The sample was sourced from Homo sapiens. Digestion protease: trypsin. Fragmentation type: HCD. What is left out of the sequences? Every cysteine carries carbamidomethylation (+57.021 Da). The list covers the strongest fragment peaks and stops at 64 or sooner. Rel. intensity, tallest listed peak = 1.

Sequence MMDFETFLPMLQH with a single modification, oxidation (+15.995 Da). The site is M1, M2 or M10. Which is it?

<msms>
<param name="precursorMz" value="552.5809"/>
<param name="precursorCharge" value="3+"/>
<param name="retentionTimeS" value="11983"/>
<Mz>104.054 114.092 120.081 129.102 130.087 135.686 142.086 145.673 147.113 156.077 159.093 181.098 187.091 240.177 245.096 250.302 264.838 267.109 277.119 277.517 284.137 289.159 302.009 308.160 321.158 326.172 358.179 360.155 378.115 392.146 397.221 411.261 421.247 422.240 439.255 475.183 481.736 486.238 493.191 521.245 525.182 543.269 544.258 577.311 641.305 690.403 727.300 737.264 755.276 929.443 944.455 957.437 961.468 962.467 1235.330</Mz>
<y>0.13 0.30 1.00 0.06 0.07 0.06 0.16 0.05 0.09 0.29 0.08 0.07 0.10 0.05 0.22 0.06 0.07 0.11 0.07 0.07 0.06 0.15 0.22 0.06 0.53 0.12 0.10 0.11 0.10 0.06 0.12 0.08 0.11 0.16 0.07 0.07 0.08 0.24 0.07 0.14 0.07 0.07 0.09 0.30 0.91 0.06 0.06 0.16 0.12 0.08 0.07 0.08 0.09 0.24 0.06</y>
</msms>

y(5)(2+) at 321.158, y(5) at 641.305 and b(6) at 755.276: consistent with M10, not with M2. M10, not M1, is consistent with y(5)(2+) at 321.158, y(5) at 641.305 and b(6) at 755.276. Answer: M10 (MMDFETFLPM[Oxidation]LQH).

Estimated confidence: fairly high
Annotation: 104.05 immonium M | 120.08 immonium F | 156.08 y(1) | 245.10 int. PM[Oxidation] | 267.11 y(2)-NH3 | 277.12 int. FE | 284.14 y(2) | 289.16 y(5)-CH4SO(2+) | 321.16 y(5)(2+) | 358.18 int. LPM[Oxidation] | 378.12 b(3) | 392.15 int. DFE | 397.22 y(3) | 486.24 int. PM[Oxidation]LQ | 493.19 int. DFET | 525.18 b(4) | 544.26 y(4) | 577.31 y(5)-CH4SO | 641.31 y(5) | 737.26 b(6)-H2O | 755.28 b(6)